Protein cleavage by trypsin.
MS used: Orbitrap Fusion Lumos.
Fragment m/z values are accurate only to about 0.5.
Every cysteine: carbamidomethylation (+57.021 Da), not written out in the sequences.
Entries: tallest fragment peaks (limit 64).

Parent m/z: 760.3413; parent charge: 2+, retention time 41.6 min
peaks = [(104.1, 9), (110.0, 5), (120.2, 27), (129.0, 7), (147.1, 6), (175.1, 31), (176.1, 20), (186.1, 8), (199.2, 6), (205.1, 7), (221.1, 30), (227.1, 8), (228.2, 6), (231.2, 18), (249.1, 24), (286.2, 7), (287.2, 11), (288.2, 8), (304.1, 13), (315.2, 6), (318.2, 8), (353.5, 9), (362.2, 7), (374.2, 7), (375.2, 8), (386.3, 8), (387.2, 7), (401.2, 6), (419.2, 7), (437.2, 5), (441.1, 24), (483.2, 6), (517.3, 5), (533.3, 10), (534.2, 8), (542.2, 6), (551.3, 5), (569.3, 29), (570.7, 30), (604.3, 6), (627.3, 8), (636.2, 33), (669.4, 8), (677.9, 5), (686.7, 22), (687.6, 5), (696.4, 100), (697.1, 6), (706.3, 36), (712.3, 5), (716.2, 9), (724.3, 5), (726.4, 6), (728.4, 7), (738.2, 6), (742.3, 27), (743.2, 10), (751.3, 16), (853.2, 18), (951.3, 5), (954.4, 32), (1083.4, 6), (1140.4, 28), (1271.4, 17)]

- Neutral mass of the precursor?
  Take the m/z, subtract 1.00728, multiply what remains by 2, and you get 1518.668 Da.

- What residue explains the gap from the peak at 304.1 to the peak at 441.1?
  The gap comes to 137.0. The residue that fits is histidine (H), residue mass 137.1.

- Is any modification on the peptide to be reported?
  No, none to report.

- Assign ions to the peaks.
  imm(M)	104.1
imm(H)	110.0
y1	175.1
a2	221.1
b2-18	231.2
b2	249.1
y2-18	286.2
y2-17	287.2
y2	304.1
b3-18	362.2
b4-18	419.2
b4	437.2
y3	441.1
y8-18(2+)	533.3
y8(2+)	542.2
y4-18	551.3
y4	569.3
y9(2+)	570.7
y10(2+)	636.2
y11(2+)	686.7
y5	706.3
p-18(2+)	751.3
y6	853.2
b8	951.3
y7	954.4
y8	1083.4
y9	1140.4
y10	1271.4

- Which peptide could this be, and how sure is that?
  FTMGETFHQHER
Confidence in the match: 99%